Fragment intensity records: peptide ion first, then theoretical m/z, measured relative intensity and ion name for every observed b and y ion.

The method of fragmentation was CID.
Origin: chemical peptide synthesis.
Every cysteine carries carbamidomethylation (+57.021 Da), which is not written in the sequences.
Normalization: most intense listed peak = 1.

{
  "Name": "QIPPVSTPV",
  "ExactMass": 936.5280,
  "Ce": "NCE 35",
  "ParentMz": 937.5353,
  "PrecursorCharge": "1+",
  "m_z": [535.324, 622.356, 696.393, 723.404],
  "int": [0.030, 0.030, 1.000, 0.370],
  "annotation": ["b5", "b6", "y7", "b7"]
}

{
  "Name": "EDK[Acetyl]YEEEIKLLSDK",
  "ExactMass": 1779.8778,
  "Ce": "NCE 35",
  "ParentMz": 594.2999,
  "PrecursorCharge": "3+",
  "m_z": [349.172, 352.221, 408.763, 415.182, 462.256, 473.284, 537.806, 575.340, 602.327, 683.859, 703.435, 707.288, 768.911, 816.519, 817.893],
  "int": [0.040, 0.050, 0.070, 0.010, 0.040, 0.070, 0.330, 0.070, 0.710, 1.000, 0.030, 0.020, 0.070, 0.010, 0.020],
  "annotation": ["y3", "y6++", "y7++", "b3", "y4", "y8++", "y9++", "y5", "y10++", "y11++", "y6", "b5", "y12++", "y7", "b13++"]
}

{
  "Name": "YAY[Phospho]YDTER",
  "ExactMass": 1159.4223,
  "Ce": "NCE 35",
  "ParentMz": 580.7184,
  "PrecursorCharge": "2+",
  "m_z": [175.119, 235.108, 304.162, 405.209, 478.137, 499.187, 520.236, 641.201, 683.299, 756.228, 857.275, 926.329, 986.318, 997.366],
  "int": [0.020, 0.160, 0.030, 0.170, 0.310, 0.160, 0.150, 0.050, 0.370, 0.120, 0.010, 1.000, 0.020, 0.190],
  "annotation": ["y1", "b2", "y2", "y3", "b3", "y7++", "y4", "b4", "y5", "b5", "b6", "y6", "b7", "y7"]
}

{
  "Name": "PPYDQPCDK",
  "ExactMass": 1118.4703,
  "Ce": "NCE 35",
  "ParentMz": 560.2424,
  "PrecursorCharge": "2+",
  "m_z": [195.113, 262.140, 358.176, 422.170, 463.190, 473.203, 511.716, 519.223, 601.262, 647.282, 698.314, 762.309, 858.345, 925.372, 973.372, 1022.425],
  "int": [0.010, 0.060, 0.040, 0.040, 0.030, 0.610, 1.000, 0.260, 0.190, 0.230, 0.020, 0.170, 0.080, 0.170, 0.280, 0.290],
  "annotation": ["b2", "y2", "b3", "y3", "y7++", "b4", "y8++", "y4", "b5", "y5", "b6", "y6", "b7", "y7", "b8", "y8"]
}

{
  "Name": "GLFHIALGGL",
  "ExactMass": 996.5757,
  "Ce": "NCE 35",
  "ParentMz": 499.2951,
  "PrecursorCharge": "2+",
  "m_z": [171.113, 189.123, 246.145, 284.666, 340.708, 359.229, 376.726, 414.242, 430.266, 433.748, 455.240, 470.784, 543.350, 568.324, 639.361, 680.409, 752.445, 809.467, 827.477, 866.488],
  "int": [0.030, 0.150, 0.260, 0.010, 0.020, 0.270, 0.060, 0.020, 0.080, 0.590, 0.130, 0.300, 0.030, 0.070, 0.360, 0.030, 1.000, 0.280, 0.110, 0.500],
  "annotation": ["b2", "y2", "y3", "b5++", "y7++", "y4", "b7++", "y8++", "y5", "b9++", "b4", "y9++", "y6", "b5", "b6", "y7", "b7", "b8", "y8", "b9"]
}

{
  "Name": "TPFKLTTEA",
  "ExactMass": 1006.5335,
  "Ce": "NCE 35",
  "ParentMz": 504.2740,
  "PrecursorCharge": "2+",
  "m_z": [199.108, 219.098, 320.145, 346.176, 395.229, 405.224, 421.193, 453.750, 459.750, 474.271, 534.277, 587.355, 662.372, 688.403, 789.451, 809.440, 906.493, 918.493],
  "int": [0.090, 0.040, 0.060, 0.050, 0.030, 0.070, 0.040, 0.620, 1.000, 0.070, 0.030, 0.050, 0.090, 0.110, 0.100, 0.280, 0.030, 0.060],
  "annotation": ["b2", "y2", "y3", "b3", "b7++", "y7++", "y4", "y8++", "b8++", "b4", "y5", "b5", "y6", "b6", "b7", "y7", "y8", "b8"]
}

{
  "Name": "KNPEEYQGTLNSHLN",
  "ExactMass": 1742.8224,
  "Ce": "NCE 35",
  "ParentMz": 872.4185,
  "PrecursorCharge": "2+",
  "m_z": [383.204, 469.241, 470.236, 580.783, 584.279, 598.283, 681.320, 697.363, 749.850, 751.350, 761.346, 798.410, 806.392, 808.371, 855.432, 889.405, 946.427, 983.490, 1047.474, 1146.554, 1160.558, 1274.601, 1275.596, 1361.633, 1404.639, 1498.692, 1501.692, 1615.735],
  "int": [0.040, 0.030, 0.090, 0.020, 0.090, 0.070, 0.020, 0.090, 0.460, 0.290, 0.100, 0.130, 1.000, 0.190, 0.550, 0.090, 0.030, 0.060, 0.070, 0.250, 0.100, 0.100, 0.150, 0.090, 0.020, 0.020, 0.370, 0.030],
  "annotation": ["y3", "b4", "y4", "b10++", "y5", "b5", "b12++", "y6", "b13++", "y13++", "b6", "y7", "b14++", "y14++", "y8", "b7", "b8", "y9", "b9", "y10", "b10", "b11", "y11", "b12", "y12", "b13", "y13", "y14"]
}